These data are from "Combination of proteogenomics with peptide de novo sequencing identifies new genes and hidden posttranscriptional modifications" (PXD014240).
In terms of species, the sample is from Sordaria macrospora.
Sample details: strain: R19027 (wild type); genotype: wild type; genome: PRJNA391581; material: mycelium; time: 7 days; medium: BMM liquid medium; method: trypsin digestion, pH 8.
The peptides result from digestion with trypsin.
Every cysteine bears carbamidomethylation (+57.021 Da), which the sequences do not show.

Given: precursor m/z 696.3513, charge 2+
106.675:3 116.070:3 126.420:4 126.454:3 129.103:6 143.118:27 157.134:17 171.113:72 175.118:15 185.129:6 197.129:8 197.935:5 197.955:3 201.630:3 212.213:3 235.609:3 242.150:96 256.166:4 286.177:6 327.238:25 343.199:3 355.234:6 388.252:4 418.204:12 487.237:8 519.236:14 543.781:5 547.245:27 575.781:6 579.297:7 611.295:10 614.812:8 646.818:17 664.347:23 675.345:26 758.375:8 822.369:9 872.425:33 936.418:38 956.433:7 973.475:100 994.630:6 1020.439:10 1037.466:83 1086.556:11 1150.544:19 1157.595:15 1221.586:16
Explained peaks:
143.118  a2
157.134  int AI-CO
171.113  b2
175.118  y1
185.129  int AI
242.150  b3
256.166  int AAI
286.177  int AIT
327.238  a4
355.234  b4
418.204  y3
487.237  y8-CH4SO++
519.236  y8++
543.781  y9-CH4SO++
547.245  y4
575.781  y9++
579.297  y10-CH4SO++
611.295  y10++
614.812  y11-CH4SO++
646.818  y11++
664.347  prec-CH4SO++
675.345  y5
758.375  y6-CH4SO
822.369  y6
872.425  y7-CH4SO
936.418  y7
1020.439  y8-NH3
1037.466  y8
1086.556  y9-CH4SO
1150.544  y9
1157.595  y10-CH4SO
1221.586  y10
Sequences that fit: {"VAAITNM[+15.9949]KENER": "99%"}
Monoisotopic mass: 1390.6875 Da
Precursor mass error: +0.4 ppm
Share of listed intensity explained: 81%
Bond coverage: 10 of 11
Source protein: Structural maintenance of chromosomes protein (SMACR_01999, A0A8S8ZS30)
Observed mass: 1390.688 Da